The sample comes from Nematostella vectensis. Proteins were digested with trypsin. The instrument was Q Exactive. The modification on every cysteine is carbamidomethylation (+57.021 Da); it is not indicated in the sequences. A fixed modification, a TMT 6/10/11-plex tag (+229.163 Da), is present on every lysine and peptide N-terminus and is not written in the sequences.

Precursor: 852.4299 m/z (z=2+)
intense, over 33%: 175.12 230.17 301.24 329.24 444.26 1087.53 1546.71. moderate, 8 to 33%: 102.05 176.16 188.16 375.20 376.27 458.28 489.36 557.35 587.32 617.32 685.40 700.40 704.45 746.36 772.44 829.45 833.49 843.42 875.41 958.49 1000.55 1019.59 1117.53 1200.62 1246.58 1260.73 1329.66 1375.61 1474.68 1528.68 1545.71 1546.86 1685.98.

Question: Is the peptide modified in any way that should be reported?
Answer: The answer is no.

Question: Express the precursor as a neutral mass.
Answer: Multiplying (m/z − 1.00728) by 2 gives a neutral mass of 1702.845 Da.

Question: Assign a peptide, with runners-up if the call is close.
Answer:
1. VEELEEELEAER, secure

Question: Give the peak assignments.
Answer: [(102.05, "imm E"), (175.12, "y1"), (230.17, "intact tag"), (301.24, "a1"), (329.24, "b1"), (375.20, "y3"), (458.28, "b2"), (587.32, "b3"), (617.32, "y5"), (700.40, "b4"), (746.36, "y6"), (829.45, "b5"), (843.42, "precursor-18^2"), (875.41, "y7"), (958.49, "b6"), (1087.53, "b7"), (1117.53, "y9"), (1200.62, "b8"), (1246.58, "y10"), (1329.66, "b9"), (1375.61, "y11")]